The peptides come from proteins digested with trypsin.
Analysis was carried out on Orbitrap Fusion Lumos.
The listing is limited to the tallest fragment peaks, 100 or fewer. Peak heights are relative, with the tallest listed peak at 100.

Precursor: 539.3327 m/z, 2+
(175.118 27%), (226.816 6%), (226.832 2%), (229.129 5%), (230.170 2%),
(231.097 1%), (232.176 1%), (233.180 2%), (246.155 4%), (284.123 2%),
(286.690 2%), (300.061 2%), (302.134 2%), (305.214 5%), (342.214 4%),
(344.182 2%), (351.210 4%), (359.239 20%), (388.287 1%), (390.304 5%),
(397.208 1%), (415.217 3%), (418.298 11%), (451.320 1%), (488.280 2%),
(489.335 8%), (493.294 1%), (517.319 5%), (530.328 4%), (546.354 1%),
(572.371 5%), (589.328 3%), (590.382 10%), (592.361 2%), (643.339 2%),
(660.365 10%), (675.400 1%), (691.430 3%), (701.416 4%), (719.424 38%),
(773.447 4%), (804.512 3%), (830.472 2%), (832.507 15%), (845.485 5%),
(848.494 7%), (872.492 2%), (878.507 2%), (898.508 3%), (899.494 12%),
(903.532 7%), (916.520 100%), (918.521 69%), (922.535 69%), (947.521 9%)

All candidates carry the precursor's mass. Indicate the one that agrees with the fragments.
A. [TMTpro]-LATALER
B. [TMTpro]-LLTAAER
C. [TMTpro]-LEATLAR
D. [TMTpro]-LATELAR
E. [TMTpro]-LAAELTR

The peptide is [TMTpro]-LATELAR (D). Counting the matched b and y ions gives 8 for A, 4 for B, 8 for C, 11 for D and 6 for E.

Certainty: near certain
Interpreted peaks: {"175.118": "y1", "246.155": "y2", "359.239": "y3", "488.280": "y4", "589.328": "y5", "660.365": "y6", "418.298": "b1", "489.335": "b2", "590.382": "b3", "719.424": "b4", "832.507": "b5", "229.129": "y2-NH3", "342.214": "y3-NH3", "643.339": "y6-NH3", "572.371": "b3-H2O", "701.416": "b4-H2O", "390.304": "a1", "691.430": "a4", "804.512": "a5", "530.328": "precursor-H2O²⁺", "284.123": "internal ATE-H2O", "302.134": "internal ATE", "344.182": "internal TEL", "415.217": "internal ATEL", "305.214": "cleaved tag"}